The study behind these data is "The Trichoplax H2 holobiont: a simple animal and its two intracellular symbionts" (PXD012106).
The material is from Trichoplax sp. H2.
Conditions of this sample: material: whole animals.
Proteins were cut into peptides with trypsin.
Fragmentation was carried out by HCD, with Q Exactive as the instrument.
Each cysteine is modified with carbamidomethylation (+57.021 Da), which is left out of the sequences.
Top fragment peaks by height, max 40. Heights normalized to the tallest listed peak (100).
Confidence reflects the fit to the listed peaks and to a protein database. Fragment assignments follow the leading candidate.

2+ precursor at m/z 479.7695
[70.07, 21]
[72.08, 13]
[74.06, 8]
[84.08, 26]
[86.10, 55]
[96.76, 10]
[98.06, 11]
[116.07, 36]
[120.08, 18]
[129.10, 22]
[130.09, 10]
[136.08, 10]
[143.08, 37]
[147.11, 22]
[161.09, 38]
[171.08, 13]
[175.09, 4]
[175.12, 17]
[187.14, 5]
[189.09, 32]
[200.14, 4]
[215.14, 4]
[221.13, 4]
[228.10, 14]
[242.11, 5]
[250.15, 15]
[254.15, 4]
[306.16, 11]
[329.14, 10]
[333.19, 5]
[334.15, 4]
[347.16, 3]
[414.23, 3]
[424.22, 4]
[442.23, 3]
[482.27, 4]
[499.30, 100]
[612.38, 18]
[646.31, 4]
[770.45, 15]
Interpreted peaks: {"175.12": "y_1 +R", "499.30": "y_4 +PIN", "250.15": "y_4++", "612.38": "y_5 +L", "770.45": "y_7 +GT", "189.09": "b_2 +ST", "347.16": "b_4 +GT", "482.27": "y_4-NH3", "171.08": "b_2-H2O", "228.10": "b_3-H2O", "329.14": "b_4-H2O", "442.23": "b_5-H2O", "161.09": "a_2", "187.14": "int(TL-CO)", "215.14": "int(TL)", "70.07": "imm. P", "74.06": "imm. T", "86.10": "imm. L/I"}
Top candidate: STGTLPINR
Confidence: very strong, 99%
Next best: none close
Chemical formula: C40H71N13O14
Precursor mass error: +0.1 ppm
Share of listed intensity explained: 58%
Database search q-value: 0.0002
Protein match: Uncharacterized protein (TRIADDRAFT_62006, B3SCK6)
Protein positions: 306-314